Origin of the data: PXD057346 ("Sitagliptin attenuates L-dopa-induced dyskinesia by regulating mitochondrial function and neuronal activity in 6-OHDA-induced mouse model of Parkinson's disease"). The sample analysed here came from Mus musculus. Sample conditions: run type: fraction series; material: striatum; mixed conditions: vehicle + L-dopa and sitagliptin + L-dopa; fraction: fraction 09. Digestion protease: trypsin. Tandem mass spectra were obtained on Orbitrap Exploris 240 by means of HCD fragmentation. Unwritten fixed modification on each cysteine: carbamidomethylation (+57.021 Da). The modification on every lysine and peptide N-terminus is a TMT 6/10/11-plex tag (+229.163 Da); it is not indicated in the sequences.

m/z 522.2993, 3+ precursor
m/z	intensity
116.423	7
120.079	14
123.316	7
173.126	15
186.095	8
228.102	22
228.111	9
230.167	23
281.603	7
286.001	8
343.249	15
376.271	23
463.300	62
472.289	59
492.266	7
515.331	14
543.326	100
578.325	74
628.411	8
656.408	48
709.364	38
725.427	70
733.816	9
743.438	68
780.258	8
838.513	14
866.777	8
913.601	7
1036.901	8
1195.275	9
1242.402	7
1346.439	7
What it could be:
- LEAISIMDSK | 0.99
Modified residues: only the fixed ones | Chemical formula: C63[13C]8H123N13[15N]2O21S | Calculated mass: 1563.8948 Da | Precursor mass error: -11.9 ppm | Matched intensity: 79% | Bond coverage: 9 of 9 | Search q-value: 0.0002 | Protein's organism: Mus musculus | Residues whose order the peaks leave open: none
Peak labels: 543.326 b_3 | 578.325 y_3 | 725.427 b_5-H2O | 743.438 b_5 | 463.300 y_2 | 472.289 b_2 | 656.408 b_4 | 709.364 y_4 | 376.271 y_1 | 230.167 tag ion | 343.249 b_1 | 515.331 a_3 | 838.513 b_6-H2O | 628.411 a_4